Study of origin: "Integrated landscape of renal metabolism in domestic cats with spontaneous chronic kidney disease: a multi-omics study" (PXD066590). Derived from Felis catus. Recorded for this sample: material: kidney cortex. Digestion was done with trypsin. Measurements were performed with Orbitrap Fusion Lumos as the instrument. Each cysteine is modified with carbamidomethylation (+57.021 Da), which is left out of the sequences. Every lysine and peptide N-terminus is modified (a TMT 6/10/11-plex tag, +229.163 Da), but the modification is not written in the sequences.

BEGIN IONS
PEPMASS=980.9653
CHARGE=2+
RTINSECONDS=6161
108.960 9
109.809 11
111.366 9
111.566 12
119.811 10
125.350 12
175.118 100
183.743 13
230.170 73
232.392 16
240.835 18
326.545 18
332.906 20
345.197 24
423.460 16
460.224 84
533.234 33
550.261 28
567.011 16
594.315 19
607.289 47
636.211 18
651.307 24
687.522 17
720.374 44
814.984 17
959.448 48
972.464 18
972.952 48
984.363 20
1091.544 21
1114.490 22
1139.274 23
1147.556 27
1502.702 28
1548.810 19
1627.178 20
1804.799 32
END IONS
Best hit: DDFLQQNGYTPYDR (almost certain)
Modifications: only the fixed ones; Chemical formula: C84[13C]4H126N21[15N]O29; Monoisotopic mass: 1959.9166 Da; Precursor mass error: -0.3 ppm; Share of listed intensity explained: 47%; Bond coverage: 8 of 13; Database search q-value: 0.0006; Source protein: V-type proton ATPase catalytic subunit A (ATP6V1A, A0ABI7XGE4); Observed mass: 1959.916 Da
Matched peaks: {"y1": 175.12, "intact tag": 230.17, "b1": 345.20, "b2": 460.22, "y4-17": 533.23, "y4": 550.26, "b3": 607.29, "y5": 651.31, "b4": 720.37, "b8": 1147.56}